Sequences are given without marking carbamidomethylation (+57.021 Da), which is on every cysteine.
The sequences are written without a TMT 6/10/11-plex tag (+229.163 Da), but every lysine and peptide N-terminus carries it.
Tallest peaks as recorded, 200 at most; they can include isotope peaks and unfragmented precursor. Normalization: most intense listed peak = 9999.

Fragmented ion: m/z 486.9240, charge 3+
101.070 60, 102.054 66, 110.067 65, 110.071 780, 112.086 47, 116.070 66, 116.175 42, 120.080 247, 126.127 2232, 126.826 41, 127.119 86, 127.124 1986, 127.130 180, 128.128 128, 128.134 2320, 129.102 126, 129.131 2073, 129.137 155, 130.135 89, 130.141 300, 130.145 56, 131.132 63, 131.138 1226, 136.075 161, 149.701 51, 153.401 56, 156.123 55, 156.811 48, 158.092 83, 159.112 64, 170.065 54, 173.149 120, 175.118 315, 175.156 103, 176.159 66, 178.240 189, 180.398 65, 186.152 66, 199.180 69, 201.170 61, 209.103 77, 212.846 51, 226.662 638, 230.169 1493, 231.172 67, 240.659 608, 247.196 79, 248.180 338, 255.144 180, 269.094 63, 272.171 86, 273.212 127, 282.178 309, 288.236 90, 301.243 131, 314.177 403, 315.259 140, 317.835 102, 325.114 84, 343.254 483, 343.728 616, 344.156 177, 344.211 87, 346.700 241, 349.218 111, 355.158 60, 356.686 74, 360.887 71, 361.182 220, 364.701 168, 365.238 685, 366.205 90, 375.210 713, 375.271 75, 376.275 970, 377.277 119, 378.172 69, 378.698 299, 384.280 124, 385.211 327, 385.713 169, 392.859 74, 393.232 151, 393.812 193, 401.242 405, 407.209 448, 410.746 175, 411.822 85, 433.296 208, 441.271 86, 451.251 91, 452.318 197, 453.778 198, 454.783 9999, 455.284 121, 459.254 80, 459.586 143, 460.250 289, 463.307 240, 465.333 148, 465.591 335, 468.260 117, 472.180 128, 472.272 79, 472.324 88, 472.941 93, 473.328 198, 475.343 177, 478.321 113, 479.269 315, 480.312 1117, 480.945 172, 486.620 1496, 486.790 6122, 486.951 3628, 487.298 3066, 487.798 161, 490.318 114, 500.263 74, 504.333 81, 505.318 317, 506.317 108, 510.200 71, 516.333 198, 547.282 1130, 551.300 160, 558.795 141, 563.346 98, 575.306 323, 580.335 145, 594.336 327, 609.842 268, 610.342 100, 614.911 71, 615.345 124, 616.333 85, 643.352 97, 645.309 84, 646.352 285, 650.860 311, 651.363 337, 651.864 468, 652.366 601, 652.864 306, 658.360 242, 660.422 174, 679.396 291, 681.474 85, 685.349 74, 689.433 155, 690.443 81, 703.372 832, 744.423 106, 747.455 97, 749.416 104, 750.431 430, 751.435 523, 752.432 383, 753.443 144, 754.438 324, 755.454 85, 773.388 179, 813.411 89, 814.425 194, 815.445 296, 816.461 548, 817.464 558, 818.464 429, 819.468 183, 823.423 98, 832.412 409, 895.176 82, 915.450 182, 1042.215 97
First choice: LHM[Oxidation]EGVSVGER
Estimated probability: 0.99
Modified residues: oxidation on M3 | Calculated mass: 1457.7500 Da | Precursor mass error: +0.1 ppm | Share of listed intensity explained: 31% | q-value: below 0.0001 | Protein match: Tetratricopeptide repeat protein 38 (TTC38, A0ABI8A2Z4) | Protein positions: 276-286 | Taxon: Felis catus | Observed mass: 1457.750 Da
Interpreted peaks: 102.054 E immonium, 110.071 H immonium, 112.086 R-17 immonium, 126.127 reporter ion, 127.119 reporter ion, 127.124 reporter ion, 127.130 reporter ion, 128.128 reporter ion, 128.134 reporter ion, 129.131 reporter ion, 129.137 reporter ion, 130.135 reporter ion, 130.141 reporter ion, 130.145 reporter ion, 131.132 reporter ion, 131.138 reporter ion, 158.092 y1-17, 175.118 y1, 230.169 whole tag, 231.172 whole tag M+1, 240.659 b2^2+, 314.177 b3^2+, 315.259 a1, 343.254 b1, 344.156 y3-17, 361.182 y3, 378.698 b4^2+, 407.209 b5^2+, 452.318 a2, 460.250 y4, 465.591 parent-64^3+, 480.312 b2, 500.263 b7^2+, 547.282 y5, 563.346 b3-64, 646.352 y6, 703.372 y7, 749.416 b5-64, 813.411 b5, 832.412 y8, 915.450 y9-64

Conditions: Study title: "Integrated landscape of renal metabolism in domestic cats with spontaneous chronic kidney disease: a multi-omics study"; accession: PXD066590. Taxonomy: Felis catus. Recorded for this sample: material: kidney cortex. Proteins were cut into peptides with trypsin. Mass spectrometer: Orbitrap Fusion Lumos.